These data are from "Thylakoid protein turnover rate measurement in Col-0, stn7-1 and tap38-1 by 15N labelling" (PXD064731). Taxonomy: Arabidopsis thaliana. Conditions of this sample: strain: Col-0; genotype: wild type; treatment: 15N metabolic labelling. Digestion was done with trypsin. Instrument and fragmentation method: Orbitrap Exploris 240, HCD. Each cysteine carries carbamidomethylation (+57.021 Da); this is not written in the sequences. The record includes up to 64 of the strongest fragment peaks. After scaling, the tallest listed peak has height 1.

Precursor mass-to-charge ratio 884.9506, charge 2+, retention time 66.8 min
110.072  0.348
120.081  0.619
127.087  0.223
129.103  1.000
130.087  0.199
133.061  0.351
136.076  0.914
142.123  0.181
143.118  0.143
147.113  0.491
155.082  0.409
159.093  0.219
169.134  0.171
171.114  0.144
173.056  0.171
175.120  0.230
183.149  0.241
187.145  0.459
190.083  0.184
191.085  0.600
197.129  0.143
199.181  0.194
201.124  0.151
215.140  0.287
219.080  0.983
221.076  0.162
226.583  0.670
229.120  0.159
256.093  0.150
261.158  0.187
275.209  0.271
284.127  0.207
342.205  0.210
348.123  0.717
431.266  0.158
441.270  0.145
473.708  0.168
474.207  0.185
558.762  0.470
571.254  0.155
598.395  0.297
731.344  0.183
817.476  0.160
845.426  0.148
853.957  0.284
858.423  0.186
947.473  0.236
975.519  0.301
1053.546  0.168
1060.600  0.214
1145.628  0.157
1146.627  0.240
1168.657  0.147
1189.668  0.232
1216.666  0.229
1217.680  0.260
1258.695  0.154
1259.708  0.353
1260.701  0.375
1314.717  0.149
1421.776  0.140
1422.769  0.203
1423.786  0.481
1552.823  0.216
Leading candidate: M[Oxidation]AEYAEELWELLKK
Conf.: 90%
Lower-ranked matches: nothing close
Mods: oxidation on M1 | Monoisotopic mass: 1767.8753 Da | Mass error: +6.4 ppm | Intensity explained: 35% | Neutral mass: 1767.887 Da
Peaks accounted for:
ion	m/z
y1-H2O	129.10
b2	219.08
imm Y	136.08
b3	348.12
a2	191.09
y1	147.11
b2-CH4SO	155.08
y2	275.21
imm W	159.09
b3-CH4SO	284.13
y11 isotope	1422.77
y1-NH3	130.09
y10	1258.70
y11	1421.78